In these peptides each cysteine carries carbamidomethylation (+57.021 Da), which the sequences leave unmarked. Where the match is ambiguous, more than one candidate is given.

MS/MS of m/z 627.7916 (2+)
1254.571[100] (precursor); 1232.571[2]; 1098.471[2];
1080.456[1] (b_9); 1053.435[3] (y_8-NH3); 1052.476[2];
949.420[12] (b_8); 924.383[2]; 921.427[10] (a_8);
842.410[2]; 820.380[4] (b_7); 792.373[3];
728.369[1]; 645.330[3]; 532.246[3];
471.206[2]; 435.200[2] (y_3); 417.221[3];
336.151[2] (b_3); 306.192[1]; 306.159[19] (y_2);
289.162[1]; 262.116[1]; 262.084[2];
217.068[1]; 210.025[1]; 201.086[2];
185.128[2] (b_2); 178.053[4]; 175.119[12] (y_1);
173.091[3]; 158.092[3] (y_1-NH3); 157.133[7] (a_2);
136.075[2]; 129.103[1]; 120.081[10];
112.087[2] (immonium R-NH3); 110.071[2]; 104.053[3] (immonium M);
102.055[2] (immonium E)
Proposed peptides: {"ALEQQVEEMR with a sodium ion in place of a proton (+21.982 Da) (unlocalised)": "highly likely"}
Organism: Rattus norvegicus

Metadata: Source species: Rattus norvegicus. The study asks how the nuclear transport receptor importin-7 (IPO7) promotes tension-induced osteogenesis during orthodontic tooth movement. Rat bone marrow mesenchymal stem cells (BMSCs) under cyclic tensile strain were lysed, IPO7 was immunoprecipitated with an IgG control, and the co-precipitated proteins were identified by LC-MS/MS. Recorded for this sample: material: bone marrow mesenchymal stem cells (lysate); pull-down: anti-IPO7 antibody; extract: immunoprecipitate. Proteolysis: trypsin. The measurements were made on Q Exactive. Where isotope peaks gave a fragment's charge, it was converted to its singly charged m/z.